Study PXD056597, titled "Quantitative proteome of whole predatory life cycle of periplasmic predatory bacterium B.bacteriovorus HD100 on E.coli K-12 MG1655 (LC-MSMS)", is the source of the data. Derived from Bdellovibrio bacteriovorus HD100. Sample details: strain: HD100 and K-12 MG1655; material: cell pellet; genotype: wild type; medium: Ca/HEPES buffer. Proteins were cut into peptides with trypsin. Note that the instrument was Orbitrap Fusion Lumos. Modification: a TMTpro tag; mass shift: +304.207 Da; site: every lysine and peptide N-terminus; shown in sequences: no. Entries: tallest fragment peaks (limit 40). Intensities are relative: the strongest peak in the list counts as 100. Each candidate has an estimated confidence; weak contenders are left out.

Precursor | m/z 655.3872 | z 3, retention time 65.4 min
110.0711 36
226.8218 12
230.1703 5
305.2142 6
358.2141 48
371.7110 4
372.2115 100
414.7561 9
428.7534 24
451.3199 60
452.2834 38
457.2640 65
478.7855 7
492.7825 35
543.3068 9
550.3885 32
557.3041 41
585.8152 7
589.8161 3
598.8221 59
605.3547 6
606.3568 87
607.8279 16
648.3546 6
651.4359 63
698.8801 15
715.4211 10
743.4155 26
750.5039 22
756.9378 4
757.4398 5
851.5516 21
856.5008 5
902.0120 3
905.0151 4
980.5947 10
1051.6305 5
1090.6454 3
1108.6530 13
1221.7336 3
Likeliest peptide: FPGHLGAETVTVK
Confidence: near certain, 99%
Elemental formula: C78[13C]14H148N18[15N]4O24 | Mass error: +0.5 ppm | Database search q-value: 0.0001 | From protein: Large ribosomal subunit protein uL3 (rplC, Q6MJ15) | Residues: 175-187 | Organism: Bdellovibrio bacteriovorus | Precursor neutral mass: 1963.140 Da | Order not shown by the fragments: P2-G3
Fragment annotation: 451.3199 is y(1) +K, 550.3885 is y(2) +V, 651.4359 is y(3) +T, 750.5039 is y(4) +V, 851.5516 is y(5) +T, 980.5947 is y(6) +E, 1051.6305 is y(7) +A, 1108.6530 is y(8) +G, 1221.7336 is y(9) +L, 756.9378 is y(12)²⁺ +PGH, 452.2834 is b(1) +F, 606.3568 is b(3) +PG, 743.4155 is b(4) +H, 372.2115 is b(4)²⁺, 856.5008 is b(5) +L, 428.7534 is b(5)²⁺, 457.2640 is b(6)²⁺ +G, 492.7825 is b(7)²⁺ +A, 557.3041 is b(8)²⁺ +E, 607.8279 is b(9)²⁺ +T, 1090.6454 is y(8)-H2O, 598.8221 is b(9)-H2O²⁺, 648.3546 is b(10)-H2O²⁺, 698.8801 is b(11)-H2O²⁺, 715.4211 is a(4), 110.0711 is immonium H, 305.2142 is intact tag, 757.4398 is y(12)²⁺ M+1